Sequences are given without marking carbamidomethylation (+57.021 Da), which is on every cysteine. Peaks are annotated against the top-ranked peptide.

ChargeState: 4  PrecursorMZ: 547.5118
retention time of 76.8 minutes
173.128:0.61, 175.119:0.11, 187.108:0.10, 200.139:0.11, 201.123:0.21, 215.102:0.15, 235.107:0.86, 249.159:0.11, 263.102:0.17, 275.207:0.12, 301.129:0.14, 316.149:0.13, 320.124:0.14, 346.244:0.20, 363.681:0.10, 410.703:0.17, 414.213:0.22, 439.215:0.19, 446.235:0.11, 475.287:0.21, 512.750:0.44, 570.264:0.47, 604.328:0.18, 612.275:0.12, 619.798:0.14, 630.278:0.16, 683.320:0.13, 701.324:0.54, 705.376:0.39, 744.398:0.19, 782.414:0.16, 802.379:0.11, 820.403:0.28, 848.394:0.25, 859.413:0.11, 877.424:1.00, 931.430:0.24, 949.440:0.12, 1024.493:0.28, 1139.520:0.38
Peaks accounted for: 173.128 internal TV-CO | 187.108 internal VN(+0.98)-CO | 200.139 internal AK | 201.123 internal TV | 215.102 internal VN(+0.98) | 235.107 internal N(+0.98)F-CO | 249.159 a2 | 263.102 internal N(+0.98)F | 275.207 y2 | 301.129 internal YH | 316.149 internal TVN(+0.98) | 320.124 internal N(+0.98)FG | 346.244 y3 | 410.703 y7(2+) | 414.213 b3 | 439.215 y8(2+) | 475.287 y4 | 512.750 y9(2+) | 570.264 y10(2+) | 604.328 y5 | 612.275 b5-H2O | 619.798 y11(2+) | 683.320 b6-H2O | 701.324 b6 | 705.376 y6 | 820.403 y7 | 848.394 b7 | 859.413 y8-H2O | 877.424 y8 | 931.430 b8-H2O | 949.440 b8 | 1024.493 y9 | 1139.520 y10
Putative IDs:
1. LYHSEAFTVN(+0.98)FGDTEEAKK, confident, 99%
Precursor mass error: +0.6 ppm | Bonds covered: 13 of 18 | Organism: Homo sapiens | Neutral mass: 2186.018 Da

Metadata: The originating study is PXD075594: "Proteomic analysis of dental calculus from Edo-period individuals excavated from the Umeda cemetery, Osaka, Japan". The sample material stems from Homo sapiens. Experimental condition: material: dental calculus (archaeological). Peptides were generated by digestion with trypsin. The mass spectrometer used was Q Exactive Plus, with HCD as the fragmentation method.